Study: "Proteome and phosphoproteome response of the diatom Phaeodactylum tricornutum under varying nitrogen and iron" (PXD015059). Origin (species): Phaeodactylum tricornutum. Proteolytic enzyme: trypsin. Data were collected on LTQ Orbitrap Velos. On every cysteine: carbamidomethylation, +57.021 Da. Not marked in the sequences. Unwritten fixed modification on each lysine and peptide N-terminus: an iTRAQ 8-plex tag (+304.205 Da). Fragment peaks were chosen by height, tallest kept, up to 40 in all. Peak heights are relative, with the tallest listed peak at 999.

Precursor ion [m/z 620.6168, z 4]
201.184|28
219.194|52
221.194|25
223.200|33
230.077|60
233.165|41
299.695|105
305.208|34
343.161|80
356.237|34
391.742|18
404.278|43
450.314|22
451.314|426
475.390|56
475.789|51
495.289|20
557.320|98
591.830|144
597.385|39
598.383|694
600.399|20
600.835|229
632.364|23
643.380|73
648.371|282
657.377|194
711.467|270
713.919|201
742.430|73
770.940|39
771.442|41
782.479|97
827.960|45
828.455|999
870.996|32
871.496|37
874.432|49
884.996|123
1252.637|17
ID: VLAGHPAYSILGGDILFK - 0.99
Modifications: only the fixed ones
Chemical formula: C103[13C]14H187N27[15N]2O29
Calculated mass: 2478.4460 Da
Precursor error: -3.2 ppm
Intensity explained: 87%
Bonds covered: 13 of 17
Source protein: Iron-sulfur cluster formation ABC transporter ATP-binding subunit (sufC, A0A6B9XU34)
Position in protein: 52-69
Measured neutral mass: 2478.438 Da
Residues the ladder does not order: L2-H5, P6-A7
Identified fragments:
  230.077 internal GGD
  299.695 y2(2+)
  343.161 internal LGGD
  356.237 y3(2+)
  391.742 b5(2+)
  404.278 b1
  451.314 y1
  475.789 b7(2+)
  557.320 b8(2+)
  591.830 b9-H2O(2+)
  598.383 y2
  600.835 b9(2+)
  648.371 b10-H2O(2+)
  657.377 b10(2+)
  711.467 y3
  713.919 b11(2+)
  742.430 b12(2+)
  770.940 b13(2+)
  771.442 b13(2+) M+1
  782.479 b5
  828.455 b14(2+)
  884.996 b15(2+)